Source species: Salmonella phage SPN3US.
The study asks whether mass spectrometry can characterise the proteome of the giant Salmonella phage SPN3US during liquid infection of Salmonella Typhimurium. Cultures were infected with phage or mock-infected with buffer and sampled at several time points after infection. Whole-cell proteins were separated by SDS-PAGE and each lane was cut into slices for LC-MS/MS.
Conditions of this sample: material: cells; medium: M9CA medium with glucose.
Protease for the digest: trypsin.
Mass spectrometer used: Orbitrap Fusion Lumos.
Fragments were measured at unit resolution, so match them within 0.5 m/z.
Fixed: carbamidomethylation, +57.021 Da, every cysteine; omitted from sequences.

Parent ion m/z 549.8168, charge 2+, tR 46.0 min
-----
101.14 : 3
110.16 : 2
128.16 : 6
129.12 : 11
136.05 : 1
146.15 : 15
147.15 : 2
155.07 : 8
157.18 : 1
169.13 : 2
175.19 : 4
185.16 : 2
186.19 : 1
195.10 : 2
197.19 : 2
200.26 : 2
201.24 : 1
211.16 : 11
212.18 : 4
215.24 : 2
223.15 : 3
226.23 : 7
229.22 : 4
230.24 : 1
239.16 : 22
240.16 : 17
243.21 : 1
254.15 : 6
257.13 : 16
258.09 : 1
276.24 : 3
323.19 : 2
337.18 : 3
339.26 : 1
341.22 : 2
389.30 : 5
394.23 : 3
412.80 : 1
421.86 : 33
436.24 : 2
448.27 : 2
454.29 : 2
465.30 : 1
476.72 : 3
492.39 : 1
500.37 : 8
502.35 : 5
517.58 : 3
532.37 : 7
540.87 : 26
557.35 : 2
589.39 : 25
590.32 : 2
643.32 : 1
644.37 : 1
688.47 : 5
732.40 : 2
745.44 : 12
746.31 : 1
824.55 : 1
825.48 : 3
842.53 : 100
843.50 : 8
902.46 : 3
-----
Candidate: QQPGVSIITR (99%)
Mods: none
Molecular formula: C47H83N15O15
Mass error: -0.2 ppm
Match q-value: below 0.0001
Fragment assignments: 101.14 -> a1 | 175.19 -> y1 | 229.22 -> a2 | 239.16 -> b2-H2O | 257.13 -> b2 | 276.24 -> y2 | 337.18 -> b3-NH3 | 389.30 -> y3 | 394.23 -> b4-NH3 | 421.86 -> y8++ | 502.35 -> y4 | 540.87 -> p-H2O++ | 589.39 -> y5 | 590.32 -> y5 iso1 | 688.47 -> y6 | 745.44 -> y7 | 746.31 -> y7 iso1 | 825.48 -> y8-NH3 | 842.53 -> y8 | 843.50 -> y8 iso1